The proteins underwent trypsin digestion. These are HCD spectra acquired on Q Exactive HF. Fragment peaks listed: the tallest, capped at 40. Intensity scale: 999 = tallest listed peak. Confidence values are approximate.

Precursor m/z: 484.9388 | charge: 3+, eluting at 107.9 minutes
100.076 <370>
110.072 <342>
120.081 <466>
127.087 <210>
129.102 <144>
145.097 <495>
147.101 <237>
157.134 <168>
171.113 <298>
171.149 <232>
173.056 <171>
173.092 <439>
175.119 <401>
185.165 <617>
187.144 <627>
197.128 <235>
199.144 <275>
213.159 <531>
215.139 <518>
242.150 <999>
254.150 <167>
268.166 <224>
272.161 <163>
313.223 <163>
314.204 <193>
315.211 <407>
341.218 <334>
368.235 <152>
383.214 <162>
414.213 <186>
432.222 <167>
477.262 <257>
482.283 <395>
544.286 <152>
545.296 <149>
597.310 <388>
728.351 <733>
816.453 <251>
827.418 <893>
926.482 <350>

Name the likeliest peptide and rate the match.
1) ATLGALVVMDVHAR - confident

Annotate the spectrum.
242.150 = internal LGA, 827.418 = y7, 728.351 = y6, 145.097 = a2, 173.092 = b2, 175.119 = y1, 482.283 = y4, 597.310 = y5, 926.482 = y8, 110.072 = imm H, 341.218 = internal GALV, 268.166 = b3-H2O, 414.213 = y7++, 254.150 = internal TLG-H2O, 272.161 = internal TLG, 383.214 = y3

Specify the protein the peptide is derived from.
AAA+ ATPase domain-containing protein (CHLRE_02g107350v5, A0A2K3E2Q0), residues 1812 to 1825 (shared; other genes: 1).

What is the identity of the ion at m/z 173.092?
m/z 173.092 is identified as b2, representing the first 2 residues (AT), charge 1+.

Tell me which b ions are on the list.
b2.